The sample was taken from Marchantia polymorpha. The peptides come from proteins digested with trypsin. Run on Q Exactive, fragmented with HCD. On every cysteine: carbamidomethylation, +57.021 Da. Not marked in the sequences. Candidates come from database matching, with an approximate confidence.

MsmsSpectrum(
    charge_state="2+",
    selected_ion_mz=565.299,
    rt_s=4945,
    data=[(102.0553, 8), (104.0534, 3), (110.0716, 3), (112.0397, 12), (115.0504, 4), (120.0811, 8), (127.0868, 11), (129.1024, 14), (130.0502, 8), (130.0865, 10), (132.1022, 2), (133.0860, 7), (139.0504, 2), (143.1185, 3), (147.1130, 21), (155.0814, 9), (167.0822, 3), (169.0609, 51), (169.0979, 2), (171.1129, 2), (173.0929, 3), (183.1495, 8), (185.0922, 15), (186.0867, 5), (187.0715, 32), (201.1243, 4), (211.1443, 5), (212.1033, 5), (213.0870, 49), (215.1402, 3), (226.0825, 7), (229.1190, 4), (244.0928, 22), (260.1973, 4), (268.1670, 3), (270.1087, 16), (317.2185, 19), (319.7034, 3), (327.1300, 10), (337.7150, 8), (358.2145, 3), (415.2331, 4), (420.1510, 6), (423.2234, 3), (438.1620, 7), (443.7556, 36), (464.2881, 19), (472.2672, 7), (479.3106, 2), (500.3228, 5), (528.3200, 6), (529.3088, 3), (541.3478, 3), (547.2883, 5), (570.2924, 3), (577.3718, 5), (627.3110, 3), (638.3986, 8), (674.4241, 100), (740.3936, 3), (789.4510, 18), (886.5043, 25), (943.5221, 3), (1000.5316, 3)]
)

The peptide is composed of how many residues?
It has 11 residues.

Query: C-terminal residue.
K, lysine.

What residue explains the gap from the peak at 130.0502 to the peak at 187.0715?
Gap 57.0213: glycine (G), residue mass 57.0215.

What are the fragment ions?
a1 at 102.06 | internal-GG at 115.05 | F immonium at 120.08 | internal-GP-CO at 127.09 | y1-H2O at 129.10 | b1 at 130.05 | y1-NH3 at 130.09 | internal-GL-CO at 143.12 | y1 at 147.11 | internal-GP at 155.08 | b2-H2O at 169.06 | internal-GL at 171.11 | internal-PL-CO at 183.15 | internal-PD-CO at 185.09 | b2 at 187.07 | internal-PL at 211.14 | internal-GGP at 212.10 | internal-PD at 213.09 | b3-H2O at 226.08 | b3 at 244.09 | y2 at 260.20 | internal-GPD at 270.11 | y3 at 317.22 | internal-GGPD at 327.13 | y6^2 at 337.72 | internal-PLF at 358.21 | internal-PLFG at 415.23 | internal-PDPL at 423.22 | b5-H2O at 438.16 | y8^2 at 443.76 | y4 at 464.29 | y9^2 at 472.27 | internal-PLFGL at 528.32 | internal-PDPLF at 570.29 | y5 at 577.37 | internal-PDPLFG at 627.31 | y6 at 674.42 | y7 at 789.45 | y8 at 886.50 | y9 at 943.52

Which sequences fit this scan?
(+42.01)-SGGPDPLFGLK [confident, 99%]

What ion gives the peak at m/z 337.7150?
m/z 337.7150 corresponds to y6^2, i.e. the last 6 residues (PLFGLK), charge 2+.

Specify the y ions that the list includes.
y1, y2, y3, y4, y5, y6, y7, y8 and y9.